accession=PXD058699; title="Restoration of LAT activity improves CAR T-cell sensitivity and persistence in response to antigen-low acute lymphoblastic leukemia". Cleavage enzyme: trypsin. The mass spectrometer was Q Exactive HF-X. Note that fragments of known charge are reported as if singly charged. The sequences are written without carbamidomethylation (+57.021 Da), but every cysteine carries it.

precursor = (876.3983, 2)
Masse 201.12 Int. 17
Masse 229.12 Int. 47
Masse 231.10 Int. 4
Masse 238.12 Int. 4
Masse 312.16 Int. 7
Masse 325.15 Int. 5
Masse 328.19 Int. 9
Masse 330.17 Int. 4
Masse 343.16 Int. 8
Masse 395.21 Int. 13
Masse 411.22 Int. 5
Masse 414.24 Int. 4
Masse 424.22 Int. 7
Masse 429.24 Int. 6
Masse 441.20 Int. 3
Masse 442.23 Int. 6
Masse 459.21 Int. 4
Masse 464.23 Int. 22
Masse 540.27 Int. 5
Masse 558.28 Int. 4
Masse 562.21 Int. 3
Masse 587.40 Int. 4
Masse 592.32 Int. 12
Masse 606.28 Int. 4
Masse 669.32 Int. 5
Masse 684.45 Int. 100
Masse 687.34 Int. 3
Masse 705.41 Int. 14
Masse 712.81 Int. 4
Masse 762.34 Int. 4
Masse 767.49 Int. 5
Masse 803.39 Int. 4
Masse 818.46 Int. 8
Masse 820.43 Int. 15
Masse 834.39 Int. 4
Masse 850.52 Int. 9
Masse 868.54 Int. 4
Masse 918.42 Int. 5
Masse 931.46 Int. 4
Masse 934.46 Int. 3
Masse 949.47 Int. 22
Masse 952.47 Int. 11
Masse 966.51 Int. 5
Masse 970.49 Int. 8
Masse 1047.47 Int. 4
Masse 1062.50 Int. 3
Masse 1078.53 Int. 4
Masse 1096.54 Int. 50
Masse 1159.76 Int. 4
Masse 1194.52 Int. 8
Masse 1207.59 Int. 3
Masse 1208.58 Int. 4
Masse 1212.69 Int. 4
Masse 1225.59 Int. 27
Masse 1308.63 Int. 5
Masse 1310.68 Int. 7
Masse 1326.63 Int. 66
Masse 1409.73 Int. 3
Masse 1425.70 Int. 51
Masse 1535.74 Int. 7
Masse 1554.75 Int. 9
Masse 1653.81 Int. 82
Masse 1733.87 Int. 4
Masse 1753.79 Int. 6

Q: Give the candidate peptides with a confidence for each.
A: {"VEVTEFEDIKS[+79.9663]GYR": 0.99}

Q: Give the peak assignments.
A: 201.12 [a2] | 229.12 [b2] | 231.10 [internal TE] | 312.16 [internal EVT-H2O] | 328.19 [b3] | 330.17 [internal EVT] | 395.21 [y3] | 411.22 [b4-H2O] | 429.24 [b4] | 459.21 [internal EVTE] | 464.23 [y4-H3PO4] | 540.27 [b5-H2O] | 558.28 [b5] | 562.21 [y4] | 592.32 [y5-H3PO4] | 687.34 [b6-H2O] | 705.41 [y6-H3PO4] | 712.81 [y11++] | 762.34 [y12++] | 803.39 [y6] | 820.43 [y7-H3PO4] | 834.39 [b7] | 918.42 [y7] | 949.47 [y8-H3PO4] | 1047.47 [y8] | 1062.50 [b9] | 1096.54 [y9-H3PO4] | 1194.52 [y9] | 1225.59 [y10-H3PO4] | 1326.63 [y11-H3PO4] | 1425.70 [y12-H3PO4] | 1554.75 [y13-H3PO4]

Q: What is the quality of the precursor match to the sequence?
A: By calculation the m/z is 876.3980, which means an error of +0.3 ppm.